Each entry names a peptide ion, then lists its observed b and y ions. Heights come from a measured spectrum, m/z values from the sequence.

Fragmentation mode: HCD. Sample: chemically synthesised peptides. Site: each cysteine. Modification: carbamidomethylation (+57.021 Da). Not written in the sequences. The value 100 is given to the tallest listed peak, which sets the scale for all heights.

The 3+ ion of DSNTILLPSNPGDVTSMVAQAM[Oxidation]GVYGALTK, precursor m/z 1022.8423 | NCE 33
147.113 [21] [y1]
203.066 [11] [b2]
248.160 [46] [y2]
317.109 [16] [b3]
361.245 [37] [y3]
418.157 [100] [b4]
432.282 [23] [y4]
489.303 [62] [y5]
531.241 [57] [b5]
644.325 [66] [b6]
652.366 [97] [y6]
751.435 [12] [y7]
757.409 [27] [b7]
808.456 [68] [y8]
955.492 [51] [y9]
1006.495 [29] [y20++]
1026.529 [60] [y10]
1063.516 [4] [y21++]
1154.587 [39] [y11]
1155.559 [47] [y23++]
1209.611 [11] [b12]
1212.101 [10] [y24++]
1225.625 [87] [y12]
1324.693 [32] [y13]
1455.733 [19] [y14]
1542.766 [24] [y15]
1643.813 [24] [y16]
1742.882 [11] [y17]

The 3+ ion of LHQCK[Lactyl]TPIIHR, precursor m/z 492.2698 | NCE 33
156.593 [2] [y2++]
175.119 [21] [y1]
213.135 [2] [y3++]
251.150 [44] [b2]
312.178 [15] [y2]
318.203 [18] [y5++]
379.209 [15] [b3]
425.262 [41] [y3]
538.346 [20] [y4]
635.399 [100] [y5]
736.446 [8] [y6]
936.562 [1] [y7]

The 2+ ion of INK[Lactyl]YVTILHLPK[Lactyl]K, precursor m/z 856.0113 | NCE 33
147.113 [8] [y1]
228.134 [12] [b2]
347.229 [13] [y2]
428.250 [72] [b3]
444.282 [100] [y3]
557.366 [25] [y4]
591.314 [7] [b4]
690.382 [4] [b5]
694.425 [20] [y5]
742.448 [5] [y11++]
791.430 [2] [b6]
799.469 [4] [y12++]
807.509 [15] [y6]
904.514 [3] [b7]
920.593 [10] [y7]
1021.640 [40] [y8]
1120.709 [32] [y9]
1154.657 [8] [b9]
1267.741 [3] [b10]
1283.772 [23] [y10]
1483.888 [6] [y11]

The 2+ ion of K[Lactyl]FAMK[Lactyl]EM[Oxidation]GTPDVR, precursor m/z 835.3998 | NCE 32
175.119 [100] [y1]
274.187 [57] [y2]
348.192 [30] [b2]
389.214 [12] [y3]
419.229 [73] [b3]
440.218 [1] [b6++]
486.267 [57] [y4]
550.269 [14] [b4]
560.769 [4] [y9++]
587.315 [6] [y5]
641.296 [1] [b10++]
644.336 [8] [y6]
661.808 [8] [y11++]
748.344 [2] [b12++]
791.372 [15] [y7]
920.414 [9] [y8]
1120.530 [14] [y9]
1184.533 [9] [b9]
1251.571 [18] [y10]
1322.608 [20] [y11]

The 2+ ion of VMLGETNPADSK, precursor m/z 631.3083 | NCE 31
147.113 [5] [y1]
231.116 [46] [b2]
234.145 [10] [y2]
344.200 [3] [b3]
349.172 [7] [y3]
420.209 [2] [y4]
431.201 [2] [y8++]
516.254 [4] [y10++]
517.262 [39] [y5]
530.264 [1] [b5]
631.305 [100] [y6]
631.312 [100] [b6]
732.352 [13] [y7]
745.355 [1] [b7]
861.395 [7] [y8]
918.416 [45] [y9]
1028.472 [1] [b10]
1031.500 [31] [y10]
1162.541 [4] [y11]

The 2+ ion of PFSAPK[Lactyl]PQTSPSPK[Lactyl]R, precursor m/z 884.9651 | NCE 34
175.119 [6] [y1]
245.128 [15] [b2]
332.160 [21] [b3]
403.198 [8] [b4]
472.288 [4] [y3]
500.250 [2] [b5]
535.285 [6] [y9++]
559.320 [1] [y4]
656.373 [10] [y5]
683.870 [9] [y11++]
700.366 [2] [b6]
719.388 [4] [y12++]
743.405 [9] [y6]
844.452 [6] [y7]
972.511 [2] [y8]
1069.564 [100] [y9]
1269.680 [7] [y10]
1366.733 [66] [y11]
1437.770 [6] [y12]
1524.802 [15] [y13]
1671.870 [2] [y14]

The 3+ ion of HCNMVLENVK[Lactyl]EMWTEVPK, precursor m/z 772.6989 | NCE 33
147.113 [21] [y1]
244.166 [100] [y2]
343.234 [19] [y3]
472.277 [8] [y4]
573.324 [17] [y5]
759.404 [21] [y6]
890.444 [22] [y7]
1019.487 [32] [y8]
1219.603 [29] [y9]
1318.671 [5] [y10]

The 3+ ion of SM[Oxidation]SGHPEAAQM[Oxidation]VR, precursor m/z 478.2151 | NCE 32
175.119 [22] [y1]
235.075 [26] [b2]
258.597 [3] [b5++]
274.187 [8] [y2]
275.144 [5] [y4++]
307.124 [1] [b6++]
310.663 [4] [y5++]
322.107 [1] [b3]
346.181 [2] [y6++]
371.645 [12] [b7++]
379.128 [2] [b4]
407.163 [8] [b8++]
421.223 [16] [y3]
442.682 [3] [b9++]
459.229 [85] [y8++]
506.711 [1] [b10++]
516.187 [10] [b5]
527.759 [28] [y9++]
549.281 [27] [y4]
599.785 [100] [y11++]
613.240 [1] [b6]
620.318 [24] [y5]
673.303 [10] [y12++]
691.356 [34] [y6]
742.282 [1] [b7]
813.320 [3] [b8]
820.398 [20] [y7]
884.357 [2] [b9]
917.451 [96] [y8]
1012.415 [1] [b10]

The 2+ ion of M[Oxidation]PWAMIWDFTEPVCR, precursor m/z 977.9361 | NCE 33
175.119 [50] [y1]
245.095 [46] [b2]
431.175 [100] [b3]
502.212 [84] [b4]
531.271 [5] [y4]
633.252 [50] [b5]
746.336 [20] [b6]
932.416 [4] [b7]
1047.443 [4] [b8]

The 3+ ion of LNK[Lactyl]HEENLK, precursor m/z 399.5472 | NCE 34
147.113 [100] [y1]
228.134 [12] [b2]
260.197 [13] [y2]
374.240 [14] [y3]
385.196 [15] [y6++]
428.250 [82] [b3]
485.254 [14] [y7++]
503.282 [14] [y4]
542.275 [15] [y8++]
632.325 [27] [y5]
769.384 [45] [y6]
823.394 [4] [b6]
937.437 [4] [b7]

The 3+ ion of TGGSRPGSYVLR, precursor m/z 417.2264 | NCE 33
159.076 [10] [b2]
175.119 [52] [y1]
230.119 [1] [b5++]
288.203 [8] [y2]
387.271 [7] [y3]
396.224 [6] [y7++]
459.231 [1] [b5]
474.275 [2] [y8++]
517.791 [6] [y9++]
546.301 [43] [y10++]
550.335 [4] [y4]
574.812 [100] [y11++]
637.367 [3] [y5]
694.388 [8] [y6]
700.337 [1] [b8]
791.441 [53] [y7]